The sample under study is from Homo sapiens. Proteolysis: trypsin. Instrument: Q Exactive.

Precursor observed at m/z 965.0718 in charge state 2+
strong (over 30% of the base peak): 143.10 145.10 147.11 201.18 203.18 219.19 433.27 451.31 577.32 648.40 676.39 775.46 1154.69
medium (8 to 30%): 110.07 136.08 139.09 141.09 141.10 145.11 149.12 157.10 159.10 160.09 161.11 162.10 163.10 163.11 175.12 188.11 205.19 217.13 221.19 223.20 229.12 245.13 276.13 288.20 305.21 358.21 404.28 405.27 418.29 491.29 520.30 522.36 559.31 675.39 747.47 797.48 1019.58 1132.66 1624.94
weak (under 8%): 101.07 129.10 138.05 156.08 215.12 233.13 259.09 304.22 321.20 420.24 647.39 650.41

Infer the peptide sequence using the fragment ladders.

The 2+ precursor at m/z 965.0718 corresponds to a neutral mass of 1928.129 Da.

The y ions, taken from the C-terminus, build up from water plus a proton (19.018):
y1 451.31: +432.29 = K(+304.21)
y2 522.36: +71.05 = A
y3 650.41: +128.05 = Q
y4 797.48: +147.07 = F
y 1154.69: +357.21 = unidentified residues
Delta mass, final y ion to intact peptide (MH+): 774.45 = unidentified residues

Here is the b series, read from the N-terminus and starting from a proton (1.007):
b1 433.27: +432.26 = Q with the terminal +304.21
b2 520.30: +87.03 = S
b3 577.32: +57.02 = G
b4 676.39: +99.07 = V
b5 775.46: +99.07 = V
b7 1019.58: +244.12 = a gap (could be F + P, or L/I + M, in either order)
b8 1132.66: +113.08 = L/I

Combined: [iTRAQ8plex]-QSGVV{244.12}LFQAK[iTRAQ8plex]. These steps give only the mass of each gap. Mass does not tell L from I, so L stands for either.

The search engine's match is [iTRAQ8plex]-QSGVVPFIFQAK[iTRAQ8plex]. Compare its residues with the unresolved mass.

PF weighs 244.121, for the gap of 244.12.
The whole peptide comes to 1928.134 Da, against 1928.129 measured.

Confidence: near certain, 99%
Peak identities: 451.31: y1 | 522.36: y2 | 650.41: y3 | 797.48: y4 | 1154.69: y7 | 433.27: b1 | 520.30: b2 | 577.32: b3 | 676.39: b4 | 775.46: b5 | 1019.58: b7 | 1132.66: b8 | 559.31: b3-18 | 405.27: a1 | 648.40: a4 | 747.47: a5 | 358.21: internal PFI | 101.07: imm. Q | 305.21: cleaved tag